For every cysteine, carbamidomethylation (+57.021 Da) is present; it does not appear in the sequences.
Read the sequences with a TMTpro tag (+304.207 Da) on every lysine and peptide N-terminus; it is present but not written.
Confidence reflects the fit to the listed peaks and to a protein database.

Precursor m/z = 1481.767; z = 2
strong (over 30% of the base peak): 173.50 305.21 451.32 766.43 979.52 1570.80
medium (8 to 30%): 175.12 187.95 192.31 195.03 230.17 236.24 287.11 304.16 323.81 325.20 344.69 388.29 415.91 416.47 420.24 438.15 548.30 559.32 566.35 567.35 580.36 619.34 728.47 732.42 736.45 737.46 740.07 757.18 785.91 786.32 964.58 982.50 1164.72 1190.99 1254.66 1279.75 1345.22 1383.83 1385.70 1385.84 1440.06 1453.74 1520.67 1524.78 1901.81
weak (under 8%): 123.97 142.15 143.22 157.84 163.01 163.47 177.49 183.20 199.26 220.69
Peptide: DQALKDDDAETGLTDGEEK
Estimated probability: 0.99
Next best: nothing close
Molecular formula: C106[13C]21H207N25[15N]6O48
Monoisotopic mass: 2961.5236 Da
Intensity explained: 32%
Cleavages seen: 11 of 18
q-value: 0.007
Source protein: Synaptotagmin-1 (Syt1, P21707)
Protein positions: 115-133
Protein's organism: Rattus norvegicus
Precursor neutral mass: 2961.519 Da
Residues the ladder does not order: A9-L13, T14-D15, G16-E17
Peak assignments: tag ion (305.21); b1 (420.24); y1 (451.32); b2 (548.30); y2 (580.36); b3 (619.34); b4 (732.42); y4 (766.43); y6 (982.50); b5 (1164.72); b6 (1279.75); y11 (1453.74)

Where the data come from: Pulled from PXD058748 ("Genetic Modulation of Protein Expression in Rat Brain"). The biological material was derived from Rattus norvegicus. Experimental condition: material: whole brain. Proteins were subjected to digestion with trypsin. Spectra from Orbitrap Fusion, fragmentation method HCD.